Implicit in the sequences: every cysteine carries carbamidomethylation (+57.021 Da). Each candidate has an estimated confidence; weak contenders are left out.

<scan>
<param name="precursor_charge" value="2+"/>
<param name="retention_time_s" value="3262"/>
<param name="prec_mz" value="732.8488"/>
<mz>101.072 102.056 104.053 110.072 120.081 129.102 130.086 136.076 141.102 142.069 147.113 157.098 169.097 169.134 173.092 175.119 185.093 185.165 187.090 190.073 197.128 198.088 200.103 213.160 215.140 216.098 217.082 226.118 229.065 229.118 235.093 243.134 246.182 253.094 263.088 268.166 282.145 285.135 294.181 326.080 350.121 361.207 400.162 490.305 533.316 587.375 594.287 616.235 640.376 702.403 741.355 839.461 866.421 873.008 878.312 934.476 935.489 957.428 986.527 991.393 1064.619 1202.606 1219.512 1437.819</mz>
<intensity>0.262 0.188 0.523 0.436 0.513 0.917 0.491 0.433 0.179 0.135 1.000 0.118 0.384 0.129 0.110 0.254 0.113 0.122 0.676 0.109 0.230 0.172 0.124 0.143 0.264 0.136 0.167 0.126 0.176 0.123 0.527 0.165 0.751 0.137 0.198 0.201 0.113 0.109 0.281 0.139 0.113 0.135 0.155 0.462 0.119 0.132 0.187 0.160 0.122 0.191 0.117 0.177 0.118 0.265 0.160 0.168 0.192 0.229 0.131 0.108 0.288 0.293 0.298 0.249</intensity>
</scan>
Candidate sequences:
  MMSEFHDLLDVK (99%)
Molecular formula: C64H101N15O20S2
Theoretical neutral mass: 1463.6789 Da
Precursor mass error: +2.8 ppm
Bonds covered: 10 of 11
Observed mass: 1463.683 Da
Peak annotations: 147.113 y1, 246.182 y2, 361.207 y3, 587.375 y5, 702.403 y6, 839.461 y7, 986.527 y8, 1202.606 y10, 263.088 b2, 350.121 b3, 878.312 b7, 991.393 b8, 1219.512 b10, 129.102 y1-H2O, 130.086 y1-NH3, 235.093 a2, 400.162 int. FHD, 102.056 E immonium, 104.053 M immonium, 110.072 H immonium, 120.081 F immonium

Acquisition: Proteolysis: trypsin. Ions fragmented via HCD.